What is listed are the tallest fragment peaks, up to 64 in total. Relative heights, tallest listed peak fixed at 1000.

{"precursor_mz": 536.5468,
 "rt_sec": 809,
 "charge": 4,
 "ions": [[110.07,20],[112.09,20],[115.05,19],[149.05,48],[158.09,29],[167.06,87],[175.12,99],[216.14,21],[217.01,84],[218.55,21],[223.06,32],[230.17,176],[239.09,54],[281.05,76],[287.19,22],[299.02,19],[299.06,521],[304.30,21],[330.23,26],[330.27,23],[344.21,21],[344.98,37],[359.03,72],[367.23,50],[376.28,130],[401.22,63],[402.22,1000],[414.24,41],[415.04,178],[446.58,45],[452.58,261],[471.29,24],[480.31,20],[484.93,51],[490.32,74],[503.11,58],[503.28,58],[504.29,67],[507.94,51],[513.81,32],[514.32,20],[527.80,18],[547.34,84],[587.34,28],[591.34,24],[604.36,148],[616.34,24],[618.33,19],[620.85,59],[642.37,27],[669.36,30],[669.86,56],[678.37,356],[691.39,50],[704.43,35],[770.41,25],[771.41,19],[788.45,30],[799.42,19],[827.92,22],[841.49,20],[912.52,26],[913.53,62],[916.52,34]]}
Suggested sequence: (+229.16)-RITRPGNTDDPSGGNK(+229.16), probability 90%
Mods: a TMT 6/10/11-plex tag on the N-terminus and a TMT 6/10/11-plex tag on K16
Formula: C83[13C]8H153N27[15N]2O30
Intensity explained: 32%
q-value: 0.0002
Observed mass: 2142.158 Da
Residues whose order the peaks leave open: R1-D9
Marked peaks: immonium R-NH3 = 112.09, whole tag = 230.17, y1 = 376.28, b9^3 = 414.24, b10^3 = 452.58, b11^3 = 484.93, y2 = 490.32, y3 = 547.34, y4-NH3 = 587.34, y4 = 604.36, b9^2 = 620.85, b10-H2O^2 = 669.36, b10-NH3^2 = 669.86, b10^2 = 678.37, y5 = 691.39, b12^2 = 770.41, y6 = 788.45

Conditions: The biological material was derived from Rattus norvegicus. The sample: material: adenohypophysis; multiplexed conditions: negative control and GnRH (gonadorelin) treated. For digestion, trypsin was used. Precursors were fragmented using HCD; instrument: Q Exactive HF.